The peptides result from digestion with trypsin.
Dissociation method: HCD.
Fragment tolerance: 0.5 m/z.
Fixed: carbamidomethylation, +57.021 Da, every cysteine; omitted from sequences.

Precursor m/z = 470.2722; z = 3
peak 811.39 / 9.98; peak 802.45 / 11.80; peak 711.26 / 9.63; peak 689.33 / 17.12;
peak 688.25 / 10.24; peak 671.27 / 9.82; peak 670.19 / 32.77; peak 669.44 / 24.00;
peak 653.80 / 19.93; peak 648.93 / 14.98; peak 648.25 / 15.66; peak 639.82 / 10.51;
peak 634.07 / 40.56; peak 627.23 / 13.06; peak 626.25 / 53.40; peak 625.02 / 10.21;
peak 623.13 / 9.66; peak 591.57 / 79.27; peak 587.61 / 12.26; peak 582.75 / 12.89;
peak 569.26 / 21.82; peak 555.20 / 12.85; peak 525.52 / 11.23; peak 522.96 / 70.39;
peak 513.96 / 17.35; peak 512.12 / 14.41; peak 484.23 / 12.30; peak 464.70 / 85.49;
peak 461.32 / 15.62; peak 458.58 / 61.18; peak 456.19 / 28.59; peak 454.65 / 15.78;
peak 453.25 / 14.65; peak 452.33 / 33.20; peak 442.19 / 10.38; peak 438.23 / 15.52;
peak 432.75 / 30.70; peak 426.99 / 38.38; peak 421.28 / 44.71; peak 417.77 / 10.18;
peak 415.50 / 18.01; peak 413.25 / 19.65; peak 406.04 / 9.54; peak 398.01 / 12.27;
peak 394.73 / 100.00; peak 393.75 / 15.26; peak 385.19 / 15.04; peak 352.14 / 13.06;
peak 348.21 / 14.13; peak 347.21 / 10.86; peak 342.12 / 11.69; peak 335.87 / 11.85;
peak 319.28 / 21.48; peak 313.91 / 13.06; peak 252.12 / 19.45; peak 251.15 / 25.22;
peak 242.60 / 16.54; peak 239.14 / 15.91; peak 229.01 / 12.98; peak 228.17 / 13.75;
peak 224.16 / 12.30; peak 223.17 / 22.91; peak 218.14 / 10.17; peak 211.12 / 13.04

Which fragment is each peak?
- y2, 218.14
- b6^2, 313.91
- y3, 319.28
- y6^2, 335.87
- b4, 413.25
- y4-18, 438.23
- y4, 456.19
- b5, 512.12
- y5, 569.26
- b6, 626.25
- b6 iso1, 627.23
- y11^2, 634.07
- y12^2, 669.44
- y6, 670.19
- y6 iso1, 671.27

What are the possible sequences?
AANRVNITIHTAK
Confidence: high
Alternative assignments: -

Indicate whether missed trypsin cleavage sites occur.
Cleavage did not occur after R4; the total is 1.

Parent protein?
Small ribosomal subunit protein uS3 (rpsC, P21465), residues 59 to 71.